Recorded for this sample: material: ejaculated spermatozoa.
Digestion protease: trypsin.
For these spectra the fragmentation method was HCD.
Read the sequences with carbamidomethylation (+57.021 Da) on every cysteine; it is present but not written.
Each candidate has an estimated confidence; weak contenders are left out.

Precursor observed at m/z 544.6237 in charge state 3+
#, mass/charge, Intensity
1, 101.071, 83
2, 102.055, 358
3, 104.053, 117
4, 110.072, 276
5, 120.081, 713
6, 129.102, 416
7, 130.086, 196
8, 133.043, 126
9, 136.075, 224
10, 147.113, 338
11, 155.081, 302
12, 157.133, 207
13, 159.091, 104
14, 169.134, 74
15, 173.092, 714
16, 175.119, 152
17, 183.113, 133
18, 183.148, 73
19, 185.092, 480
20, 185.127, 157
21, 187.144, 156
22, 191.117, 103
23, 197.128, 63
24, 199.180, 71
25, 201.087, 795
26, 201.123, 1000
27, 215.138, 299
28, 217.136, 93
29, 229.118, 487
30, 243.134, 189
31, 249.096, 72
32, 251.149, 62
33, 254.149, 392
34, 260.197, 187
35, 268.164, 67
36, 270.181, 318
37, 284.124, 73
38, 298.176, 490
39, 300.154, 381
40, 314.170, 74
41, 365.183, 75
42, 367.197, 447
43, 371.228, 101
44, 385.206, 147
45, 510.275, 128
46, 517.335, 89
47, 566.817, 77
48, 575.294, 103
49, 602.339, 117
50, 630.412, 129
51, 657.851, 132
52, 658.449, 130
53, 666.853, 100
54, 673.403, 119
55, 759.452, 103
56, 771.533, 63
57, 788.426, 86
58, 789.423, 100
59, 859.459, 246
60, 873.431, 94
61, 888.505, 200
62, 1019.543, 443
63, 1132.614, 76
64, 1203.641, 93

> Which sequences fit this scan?
AEVEAIMEQ(deam)LKELK, firm

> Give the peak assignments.
- 147.11: y1
- 260.20: y2
- 517.34: y4
- 630.41: y5
- 759.45: y6
- 888.51: y7
- 1019.54: y8
- 510.28: y8++
- 1132.61: y9
- 566.82: y9++
- 602.34: y10++
- 666.85: y11++
- 201.09: b2
- 300.15: b3
- 129.10: y1-H2O
- 130.09: y1-NH3
- 371.23: y3-H2O
- 657.85: y11-H2O++
- 173.09: a2
- 314.17: internal EAI
- 102.06: imm. E
- 104.05: imm. M

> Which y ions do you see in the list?
y1, y2, y4, y5, y6, y7, y8, y9, y10 and y11.

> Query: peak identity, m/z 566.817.
The ion at m/z 566.817 is y9++, corresponding to the last 9 residues (IMEQLKELK), charge 2+.

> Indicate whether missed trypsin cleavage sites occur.
1 missed: after K11.

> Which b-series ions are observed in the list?
b2 and b3.